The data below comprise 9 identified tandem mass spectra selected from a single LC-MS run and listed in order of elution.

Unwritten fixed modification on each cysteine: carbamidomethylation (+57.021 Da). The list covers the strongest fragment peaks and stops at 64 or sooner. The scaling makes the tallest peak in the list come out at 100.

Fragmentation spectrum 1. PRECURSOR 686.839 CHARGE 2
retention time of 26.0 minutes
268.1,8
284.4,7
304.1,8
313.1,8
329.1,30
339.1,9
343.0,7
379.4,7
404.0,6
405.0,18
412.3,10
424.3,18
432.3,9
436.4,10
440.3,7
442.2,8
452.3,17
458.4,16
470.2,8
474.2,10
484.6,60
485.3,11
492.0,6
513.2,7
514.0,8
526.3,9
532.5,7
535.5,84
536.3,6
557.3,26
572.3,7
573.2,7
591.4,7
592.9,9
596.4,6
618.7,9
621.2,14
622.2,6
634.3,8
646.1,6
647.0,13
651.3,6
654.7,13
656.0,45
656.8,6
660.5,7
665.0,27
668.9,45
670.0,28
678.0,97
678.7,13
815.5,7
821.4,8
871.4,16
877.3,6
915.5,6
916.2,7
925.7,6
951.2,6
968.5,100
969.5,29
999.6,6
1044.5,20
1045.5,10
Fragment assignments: 968.5 (y9) | 678.0 (parent-H2O++) | 535.5 (y10++) | 484.6 (y9++) | 329.1 (y3) | 969.5 (y9 iso1) | 557.3 (y5) | 1044.5 (b10) | 405.0 (b4) | 871.4 (y8) | 458.4 (b9++ or y4) | 436.4 (y8++) | 1045.5 (b10 iso1) | 474.2 (a5) | 592.9 (y11++) | 304.1 (b3) | 915.5 (b9)
Best hit: MGDTPGEKVEGPR, probability 99%
Calculated monoisotopic mass: 1371.6453 Da
Share of listed intensity explained: 52%
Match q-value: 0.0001

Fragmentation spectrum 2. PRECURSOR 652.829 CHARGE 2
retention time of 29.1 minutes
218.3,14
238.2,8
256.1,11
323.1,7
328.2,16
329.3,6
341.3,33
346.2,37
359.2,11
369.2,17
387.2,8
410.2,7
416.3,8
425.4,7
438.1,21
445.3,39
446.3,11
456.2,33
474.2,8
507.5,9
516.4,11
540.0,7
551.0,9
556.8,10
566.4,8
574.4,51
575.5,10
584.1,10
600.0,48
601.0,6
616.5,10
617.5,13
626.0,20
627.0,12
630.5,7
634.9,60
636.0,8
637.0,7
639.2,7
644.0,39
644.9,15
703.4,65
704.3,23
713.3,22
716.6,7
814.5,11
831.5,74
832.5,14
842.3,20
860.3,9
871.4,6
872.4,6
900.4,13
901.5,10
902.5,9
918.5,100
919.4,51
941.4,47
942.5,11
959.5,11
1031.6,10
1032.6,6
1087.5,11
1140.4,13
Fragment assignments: 918.5 (y8) | 831.5 (y7) | 703.4 (y6) | 919.4 (y8 iso1) | 574.4 (y5) | 941.4 (b9-H2O) | 644.0 (parent-H2O++) | 445.3 (y4) | 346.2 (y3) | 456.2 (b5-H2O) | 704.3 (y6 iso1) | 713.3 (b7-H2O) | 369.2 (b4-H2O) | 328.2 (y3-H2O) | 832.5 (y7 iso1) | 218.3 (y2) | 900.4 (y8-H2O) | 1087.5 (b10) | 942.5 (b9-H2O iso1) | 959.5 (b9) | 516.4 (y9++) | 359.2 (a4) | 256.1 (b3-H2O) | 575.5 (y5 iso1) | 1031.6 (y9) | 860.3 (b8) | 474.2 (b5) | 416.3 (y7++) | 387.2 (b4) | 1032.6 (y9 iso1)
Best hit: EGSLSQEEVQAK, probability 99%
Calculated monoisotopic mass: 1303.6256 Da
Share of listed intensity explained: 63%
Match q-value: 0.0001

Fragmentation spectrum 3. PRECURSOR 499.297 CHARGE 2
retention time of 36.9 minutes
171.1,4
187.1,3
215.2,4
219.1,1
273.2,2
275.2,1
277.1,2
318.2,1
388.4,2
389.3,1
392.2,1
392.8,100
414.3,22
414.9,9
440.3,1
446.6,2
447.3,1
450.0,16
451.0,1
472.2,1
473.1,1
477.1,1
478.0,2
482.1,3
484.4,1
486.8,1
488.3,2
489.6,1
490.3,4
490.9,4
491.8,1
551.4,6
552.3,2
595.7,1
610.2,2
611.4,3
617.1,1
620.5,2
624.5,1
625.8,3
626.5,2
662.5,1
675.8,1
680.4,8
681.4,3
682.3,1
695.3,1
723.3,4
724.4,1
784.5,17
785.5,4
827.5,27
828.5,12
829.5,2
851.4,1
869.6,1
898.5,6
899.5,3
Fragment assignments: 827.5 (y6) | 414.3 (y6++) | 450.0 (y7++) | 828.5 (y6 iso1) | 680.4 (y5) | 551.4 (y4) | 898.5 (y7) | 490.3 (parent-H2O++) | 723.3 (b6) | 171.1 (b2) | 681.4 (y5 iso1) | 899.5 (y7 iso1) | 552.3 (y4 iso1) | 724.4 (b6 iso1)
Best hit: VAFEYLKK, probability 99%
Calculated monoisotopic mass: 996.5644 Da
Share of listed intensity explained: 38%
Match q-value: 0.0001

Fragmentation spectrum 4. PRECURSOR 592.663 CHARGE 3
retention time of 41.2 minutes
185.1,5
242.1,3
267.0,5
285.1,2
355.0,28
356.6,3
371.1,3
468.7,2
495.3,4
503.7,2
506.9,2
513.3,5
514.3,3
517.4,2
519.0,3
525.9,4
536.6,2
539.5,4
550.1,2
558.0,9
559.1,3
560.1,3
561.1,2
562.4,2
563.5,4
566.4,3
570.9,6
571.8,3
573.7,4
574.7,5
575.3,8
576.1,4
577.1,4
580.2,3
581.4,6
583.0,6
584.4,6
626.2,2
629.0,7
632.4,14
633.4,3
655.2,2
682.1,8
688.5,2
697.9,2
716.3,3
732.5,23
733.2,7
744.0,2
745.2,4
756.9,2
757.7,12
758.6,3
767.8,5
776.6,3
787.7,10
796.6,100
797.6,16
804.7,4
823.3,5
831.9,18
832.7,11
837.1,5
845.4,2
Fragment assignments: 796.6 (y16++) | 732.5 (y14++) | 831.9 (y17++) | 632.4 (y12++) | 757.7 (b16-NH3++) | 787.7 (y16-H2O++) | 682.1 (y13++) | 185.1 (b2) | 513.3 (b6) | 242.1 (b3)
Best hit: LAGATVIATSSSDDKLAR, probability 99%
Calculated monoisotopic mass: 1774.9425 Da
Share of listed intensity explained: 45%
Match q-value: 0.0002

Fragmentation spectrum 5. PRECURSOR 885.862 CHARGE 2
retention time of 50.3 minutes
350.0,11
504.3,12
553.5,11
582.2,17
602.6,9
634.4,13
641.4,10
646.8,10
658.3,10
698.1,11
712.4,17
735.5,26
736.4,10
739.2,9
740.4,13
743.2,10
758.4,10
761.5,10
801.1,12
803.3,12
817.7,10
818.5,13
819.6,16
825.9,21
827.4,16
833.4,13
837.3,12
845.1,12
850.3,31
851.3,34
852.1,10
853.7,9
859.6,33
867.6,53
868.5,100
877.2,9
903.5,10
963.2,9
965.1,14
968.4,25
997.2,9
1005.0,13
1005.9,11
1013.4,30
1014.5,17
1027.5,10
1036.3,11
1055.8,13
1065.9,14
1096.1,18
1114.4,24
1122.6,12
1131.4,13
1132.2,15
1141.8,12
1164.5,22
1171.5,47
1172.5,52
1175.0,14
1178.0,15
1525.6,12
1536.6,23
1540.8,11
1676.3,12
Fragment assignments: 1171.5 (y10) | 850.3 (y7) | 1013.4 (y8) | 735.5 (y6) | 1114.4 (y9) | 1536.6 (y13) | 582.2 (b5-H2O) | 1014.5 (y8 iso1) | 634.4 (y5) | 833.4 (y7-NH3 or y14-H2O++) | 740.4 (b7-H2O) | 1525.6 (b13) | 350.0 (b3) | 1036.3 (b9) | 736.4 (y6 iso1) | 758.4 (b7)
Best hit: SM[+15.9949]DSYGTYDTWSDAR, probability 99%
Calculated monoisotopic mass: 1769.6839 Da
Share of listed intensity explained: 27%
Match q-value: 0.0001

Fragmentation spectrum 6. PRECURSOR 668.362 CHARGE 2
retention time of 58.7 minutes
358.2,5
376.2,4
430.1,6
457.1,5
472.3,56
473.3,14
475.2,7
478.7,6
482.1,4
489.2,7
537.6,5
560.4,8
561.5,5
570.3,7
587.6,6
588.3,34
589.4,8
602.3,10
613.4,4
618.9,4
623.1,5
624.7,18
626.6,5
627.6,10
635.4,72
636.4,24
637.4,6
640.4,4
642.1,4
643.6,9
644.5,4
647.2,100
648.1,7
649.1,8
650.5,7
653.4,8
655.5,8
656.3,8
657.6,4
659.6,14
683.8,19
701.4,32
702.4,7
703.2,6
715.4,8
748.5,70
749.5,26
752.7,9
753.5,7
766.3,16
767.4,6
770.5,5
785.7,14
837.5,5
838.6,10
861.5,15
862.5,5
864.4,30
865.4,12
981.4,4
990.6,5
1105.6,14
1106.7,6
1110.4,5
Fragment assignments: 635.4 (y5) | 748.5 (y6) | 472.3 (y4) | 588.3 (b5) | 701.4 (b6) | 864.4 (b7) | 749.5 (y6 iso1) | 636.4 (y5 iso1) | 861.5 (y7) | 1105.6 (y9) | 659.6 (parent-H2O++) | 473.3 (y4 iso1) | 865.4 (b7 iso1) | 589.4 (b5 iso1) | 702.4 (b6 iso1) | 570.3 (b5-H2O) | 475.2 (b4) | 1106.7 (y9 iso1) | 862.5 (y7 iso1) | 990.6 (y8) | 358.2 (y3-NH3) | 618.9 (y10++)
Best hit: VMDEIIYPTVR, probability 99%
Calculated monoisotopic mass: 1334.6904 Da
Share of listed intensity explained: 54%
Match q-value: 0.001

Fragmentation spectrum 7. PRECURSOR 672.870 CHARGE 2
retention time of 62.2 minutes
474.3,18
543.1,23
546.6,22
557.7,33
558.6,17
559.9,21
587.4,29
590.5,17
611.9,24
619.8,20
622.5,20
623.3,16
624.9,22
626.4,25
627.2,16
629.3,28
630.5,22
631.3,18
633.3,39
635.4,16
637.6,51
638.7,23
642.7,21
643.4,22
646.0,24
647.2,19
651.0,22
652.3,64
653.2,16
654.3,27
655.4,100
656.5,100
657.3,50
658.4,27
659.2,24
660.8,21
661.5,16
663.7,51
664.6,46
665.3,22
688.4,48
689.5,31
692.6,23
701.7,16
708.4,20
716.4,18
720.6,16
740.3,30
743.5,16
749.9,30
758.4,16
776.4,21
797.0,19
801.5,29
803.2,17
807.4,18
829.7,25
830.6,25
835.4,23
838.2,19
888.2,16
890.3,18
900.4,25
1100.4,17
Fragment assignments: 663.7 (parent-H2O++) | 688.4 (y6) | 740.3 (b7-H2O) | 587.4 (y5) | 801.5 (y7) | 474.3 (y4) | 758.4 (b7)
Best hit: LDIDSLTLNNAR, probability 95%
Calculated monoisotopic mass: 1343.7045 Da
Share of listed intensity explained: 13%
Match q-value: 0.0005

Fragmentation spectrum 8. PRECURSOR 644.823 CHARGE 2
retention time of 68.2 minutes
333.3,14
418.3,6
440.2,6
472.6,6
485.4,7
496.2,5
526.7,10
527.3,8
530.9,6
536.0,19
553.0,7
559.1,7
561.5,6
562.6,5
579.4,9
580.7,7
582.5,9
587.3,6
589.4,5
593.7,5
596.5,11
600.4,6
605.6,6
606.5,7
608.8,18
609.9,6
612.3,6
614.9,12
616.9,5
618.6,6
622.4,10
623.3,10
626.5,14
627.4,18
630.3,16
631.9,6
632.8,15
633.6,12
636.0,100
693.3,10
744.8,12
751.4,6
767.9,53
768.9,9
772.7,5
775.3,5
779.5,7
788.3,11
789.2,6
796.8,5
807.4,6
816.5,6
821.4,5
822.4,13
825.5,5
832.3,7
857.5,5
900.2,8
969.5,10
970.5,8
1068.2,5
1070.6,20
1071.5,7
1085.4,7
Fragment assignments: 636.0 (parent-H2O++) | 1070.6 (y9) | 536.0 (y9++) | 333.3 (y3) | 822.4 (y7) | 596.5 (b5) | 969.5 (y8) | 693.3 (y6 or b6-NH3) | 579.4 (y5) | 970.5 (y8 iso1) | 1071.5 (y9 iso1) | 1085.4 (b9) | 857.5 (b7)
Best hit: AFTFENFVEGK, probability 99%
Calculated monoisotopic mass: 1287.6136 Da
Share of listed intensity explained: 34%
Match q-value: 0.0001

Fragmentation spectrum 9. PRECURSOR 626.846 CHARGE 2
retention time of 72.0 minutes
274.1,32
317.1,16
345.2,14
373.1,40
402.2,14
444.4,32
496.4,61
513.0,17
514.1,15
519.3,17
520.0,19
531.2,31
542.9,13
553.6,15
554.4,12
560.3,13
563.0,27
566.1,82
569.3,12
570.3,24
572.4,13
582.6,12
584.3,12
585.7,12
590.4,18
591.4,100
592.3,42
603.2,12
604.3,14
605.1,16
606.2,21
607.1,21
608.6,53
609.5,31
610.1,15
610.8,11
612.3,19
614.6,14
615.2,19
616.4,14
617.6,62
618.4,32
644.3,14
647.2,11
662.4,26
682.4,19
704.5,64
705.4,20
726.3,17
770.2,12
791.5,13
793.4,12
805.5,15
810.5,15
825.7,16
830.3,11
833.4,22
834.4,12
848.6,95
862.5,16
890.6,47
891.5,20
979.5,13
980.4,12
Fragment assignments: 591.4 (y5) | 704.5 (y6) | 617.6 (parent-H2O++) | 890.6 (y8) | 592.3 (y5 iso1) | 373.1 (y3) | 444.4 (y4) | 274.1 (y2) | 531.2 (b6-H2O) | 563.0 (y10++) | 662.4 (b7) | 891.5 (y8 iso1) | 705.4 (y6 iso1) | 862.5 (b9-H2O) | 644.3 (b7-H2O) | 402.2 (b5-H2O) | 345.2 (b4-H2O) | 791.5 (b8-H2O) | 979.5 (b10)
Best hit: AGSFGELFAVVR, probability 99%
Calculated monoisotopic mass: 1251.6612 Da
Share of listed intensity explained: 40%
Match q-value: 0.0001

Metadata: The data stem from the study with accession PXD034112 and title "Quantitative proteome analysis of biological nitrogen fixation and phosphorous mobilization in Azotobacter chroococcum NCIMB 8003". Enzyme used for proteolysis: trypsin. Instrument: Orbitrap Fusion (fragmentation by CID). MS2 resolution: low (0.5 m/z tolerance).